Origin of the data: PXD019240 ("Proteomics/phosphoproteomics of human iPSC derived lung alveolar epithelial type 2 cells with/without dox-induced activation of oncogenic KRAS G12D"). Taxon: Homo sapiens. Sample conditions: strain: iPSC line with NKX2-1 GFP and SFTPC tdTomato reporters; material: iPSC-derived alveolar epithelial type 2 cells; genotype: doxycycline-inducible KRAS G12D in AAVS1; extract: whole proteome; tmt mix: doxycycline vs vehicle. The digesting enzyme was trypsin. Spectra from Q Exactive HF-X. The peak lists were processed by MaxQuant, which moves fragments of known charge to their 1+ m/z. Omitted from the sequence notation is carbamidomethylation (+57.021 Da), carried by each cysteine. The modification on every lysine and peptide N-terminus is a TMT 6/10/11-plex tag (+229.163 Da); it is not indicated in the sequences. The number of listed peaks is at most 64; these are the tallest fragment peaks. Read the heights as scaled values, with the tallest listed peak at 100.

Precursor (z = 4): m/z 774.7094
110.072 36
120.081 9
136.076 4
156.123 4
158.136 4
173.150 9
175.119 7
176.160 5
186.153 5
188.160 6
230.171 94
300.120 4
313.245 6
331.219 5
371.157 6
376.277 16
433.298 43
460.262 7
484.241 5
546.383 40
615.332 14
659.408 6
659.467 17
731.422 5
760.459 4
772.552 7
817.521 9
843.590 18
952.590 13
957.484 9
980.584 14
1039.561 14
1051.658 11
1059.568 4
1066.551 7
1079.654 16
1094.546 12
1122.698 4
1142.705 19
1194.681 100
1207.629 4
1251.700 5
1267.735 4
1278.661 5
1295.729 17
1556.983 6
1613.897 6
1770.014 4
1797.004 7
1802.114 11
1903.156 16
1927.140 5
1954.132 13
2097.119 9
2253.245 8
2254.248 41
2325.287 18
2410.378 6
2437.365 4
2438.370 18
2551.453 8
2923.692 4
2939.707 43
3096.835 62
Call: TEKYVDTPFGKPSDALILGK
How sure: 99%
Modifications: only the fixed ones
Chemical formula: C132[13C]16H239N27[15N]4O39
Monoisotopic mass: 3094.8090 Da
Precursor mass error: -0.2 ppm
Share of listed intensity explained: 55%
Order taken from the database: P8-F9, G10-K11, P12-D14
Fragment matches:
110.072 36 n/a
120.081 9 imm F
136.076 4 imm Y
156.123 4 n/a
158.136 4 n/a
173.150 9 n/a
175.119 7 n/a
176.160 5 n/a
186.153 5 n/a
188.160 6 n/a
230.171 94 intact tag
300.120 4 PSD internal
313.245 6 n/a
331.219 5 b1
371.157 6 PSDA internal
376.277 16 y1
433.298 43 y2
460.262 7 b2
484.241 5 PSDAL internal
546.383 40 y3
615.332 14 n/a
659.408 6 PFGK internal
659.467 17 y4
731.422 5 n/a
760.459 4 n/a
772.552 7 y5
817.521 9 b3
843.590 18 y6
952.590 13 a4
957.484 9 n/a
980.584 14 b4
1039.561 14 n/a
1051.658 11 a5
1059.568 4 n/a
1066.551 7 n/a
1079.654 16 b5
1094.546 12 n/a
1122.698 4 n/a
1142.705 19 y9
1194.681 100 b6
1207.629 4 n/a
1251.700 5 n/a
1267.735 4 a7
1278.661 5 n/a
1295.729 17 b7
1556.983 6 y11
1613.897 6 n/a
1770.014 4 n/a
1797.004 7 n/a
1802.114 11 n/a
1903.156 16 n/a
1927.140 5 n/a
1954.132 13 b11
2097.119 9 n/a
2253.245 8 b14
2254.248 41 n/a
2325.287 18 n/a
2410.378 6 n/a
2437.365 4 b16
2438.370 18 n/a
2551.453 8 n/a
2923.692 4 n/a
2939.707 43 n/a
3096.835 62 n/a